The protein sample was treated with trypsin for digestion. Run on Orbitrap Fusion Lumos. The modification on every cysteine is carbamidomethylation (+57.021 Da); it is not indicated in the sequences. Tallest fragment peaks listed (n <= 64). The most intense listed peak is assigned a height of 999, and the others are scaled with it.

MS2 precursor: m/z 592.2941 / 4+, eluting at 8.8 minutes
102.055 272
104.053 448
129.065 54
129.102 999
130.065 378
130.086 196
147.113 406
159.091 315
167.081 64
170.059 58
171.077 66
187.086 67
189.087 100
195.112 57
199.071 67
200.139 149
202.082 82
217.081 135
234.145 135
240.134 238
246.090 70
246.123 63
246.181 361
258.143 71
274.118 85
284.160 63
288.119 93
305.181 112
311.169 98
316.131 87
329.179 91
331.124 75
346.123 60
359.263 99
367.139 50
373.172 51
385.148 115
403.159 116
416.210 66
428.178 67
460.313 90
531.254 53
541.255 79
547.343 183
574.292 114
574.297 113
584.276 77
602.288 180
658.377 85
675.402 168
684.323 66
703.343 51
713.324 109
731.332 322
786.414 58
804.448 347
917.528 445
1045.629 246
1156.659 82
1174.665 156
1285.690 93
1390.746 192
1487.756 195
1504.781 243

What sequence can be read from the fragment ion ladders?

The precursor ion (m/z 592.2941, charge 4+) has a neutral mass of 2365.147 Da.

We read the y series from the C-terminus, starting from water plus a proton (19.018):
y1 147.113: +128.095 = K
y2 246.181: +99.068 = V
y3 359.263: +113.082 = L/I
y4 460.313: +101.050 = T
y5 547.343: +87.030 = S
y6 675.402: +128.059 = Q
y7 804.448: +129.046 = E
y8 917.528: +113.080 = L/I
y9 1045.629: +128.101 = K
y10 1174.665: +129.036 = E
y12 1390.746: +216.081 = a gap, perhaps D + T, or E + S
y13 1504.781: +114.035 = N
Last y ion to whole peptide (MH+): 861.37 = a gap that this step does not resolve

b ions read from the N-terminal end; the starting point is a proton (1.007):
b2 200.139: +199.132 = a gap, perhaps A + K
b3 329.179: +129.040 = E
b4 416.210: +87.031 = S
b5 602.288: +186.078 = W
b6 731.332: +129.044 = E

From b 731.332, y 1504.781 and the neutral mass: 131.05 = M

Combined: {199.132}ESWEMN{216.081}EKLEQSTLVK. These steps give only the mass of each gap. Each L may be isoleucine.

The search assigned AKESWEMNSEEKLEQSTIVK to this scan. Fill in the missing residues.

AK accounts for the 199.132 gap (calc. 199.132).
SE accounts for the 216.081 gap (calc. 216.075).
The whole peptide comes to 2365.147 Da, against 2365.147 measured.

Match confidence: secure
Fragment ions: 147.113: y1 | 246.181: y2 | 359.263: y3 | 460.313: y4 | 547.343: y5 | 675.402: y6 | 804.448: y7 | 917.528: y8 | 1045.629: y9 | 1174.665: y10 | 1390.746: y12 | 1504.781: y13 | 200.139: b2 | 329.179: b3 | 416.210: b4 | 602.288: b5 | 731.332: b6 | 129.102: y1-H2O | 130.086: y1-NH3 | 658.377: y6-NH3 | 1156.659: y10-H2O | 1285.690: y11-H2O | 1487.756: y13-NH3 | 311.169: b3-H2O | 584.276: b5-H2O | 713.324: b6-H2O | 574.297: a5 | 703.343: a6 | 171.077: int. ST-H2O | 189.087: int. ST | 199.071: int. ES-H2O | 202.082: int. NS | 217.081: int. ES | 240.134: int. KE-H2O | 246.090: int. MN | 246.123: int. SW-CO | 258.143: int. KE | 274.118: int. SW | 316.131: int. WE | 331.124: int. NSE | 346.123: int. SEE | 385.148: int. ESW-H2O | 403.159: int. ESW | 531.254: int. KESW | 102.055: immonium E | 104.053: immonium M | 159.091: immonium W